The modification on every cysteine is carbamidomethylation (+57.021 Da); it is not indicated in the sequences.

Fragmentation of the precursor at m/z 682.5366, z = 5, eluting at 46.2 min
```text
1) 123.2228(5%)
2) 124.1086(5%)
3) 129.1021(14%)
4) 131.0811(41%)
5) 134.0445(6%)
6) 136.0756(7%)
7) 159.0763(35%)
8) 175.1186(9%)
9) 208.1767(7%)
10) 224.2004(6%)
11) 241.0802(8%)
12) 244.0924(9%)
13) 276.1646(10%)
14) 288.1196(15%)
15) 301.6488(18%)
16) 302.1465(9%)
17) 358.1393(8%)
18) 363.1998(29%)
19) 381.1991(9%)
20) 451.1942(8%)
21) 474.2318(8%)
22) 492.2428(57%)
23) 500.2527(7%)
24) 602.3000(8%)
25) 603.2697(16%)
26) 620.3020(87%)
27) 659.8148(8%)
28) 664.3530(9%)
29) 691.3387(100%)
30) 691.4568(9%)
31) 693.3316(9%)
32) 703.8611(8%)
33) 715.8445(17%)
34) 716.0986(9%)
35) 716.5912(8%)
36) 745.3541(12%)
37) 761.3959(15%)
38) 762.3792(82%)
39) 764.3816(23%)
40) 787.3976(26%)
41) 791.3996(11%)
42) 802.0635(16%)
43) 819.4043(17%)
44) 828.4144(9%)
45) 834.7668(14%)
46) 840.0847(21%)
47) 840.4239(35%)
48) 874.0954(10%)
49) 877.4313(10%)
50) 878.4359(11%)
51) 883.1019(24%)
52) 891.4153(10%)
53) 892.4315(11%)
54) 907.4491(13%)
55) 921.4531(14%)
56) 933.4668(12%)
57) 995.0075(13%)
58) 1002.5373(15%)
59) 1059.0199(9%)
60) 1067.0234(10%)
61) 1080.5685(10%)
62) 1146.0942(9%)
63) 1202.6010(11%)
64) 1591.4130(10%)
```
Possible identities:
1. SAESCATWKVQKEEKLIGLMNNEAAQESTR (0.90)
Theoretical neutral mass: 3407.6450 Da
Bond coverage: 12 of 29
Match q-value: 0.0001
Protein match: Serine/threonine-protein kinase VRK2 (VRK2, Q86Y07)
Location: 369-398
Species: Homo sapiens
Order not shown by the fragments: S1-A2, S4-I17, G18-N21
Peak assignments:
a2 131.0811
b2 159.0763
y1 175.1186
internal-NE 244.0924
y2 276.1646
b3 288.1196
y5-18^2+ 301.6488
y3 363.1998
y4-18 474.2318
y4 492.2428
y5-18 602.3000
y5-17 603.2697
y5 620.3020
y6 691.3387
y7-17 745.3541
y7 762.3792
b21^3+ 802.0635
b22^3+ 840.0847
b22^3+ isotope 840.4239
b23^3+ 883.1019
y8 891.4153
b17^2+ 995.0075
b21^2+ 1202.6010

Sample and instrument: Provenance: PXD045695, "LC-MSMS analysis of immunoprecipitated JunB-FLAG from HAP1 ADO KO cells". The origin of the sample is Homo sapiens. The sample: strain: HAP1; material: cells; genotype: ADO knockout, transfected with JUNB-FLAG plasmid; health: chronic myelogenous leukemia derived cell line; treatment: non-targeting control siRNA; dose: 25 nM siRNA; medium: IMDM; extract: JUNB-FLAG immunoprecipitation (Flag-Trap), Arg-C digest. The peptide ions were fragmented by HCD; the mass spectrometer was Orbitrap Eclipse.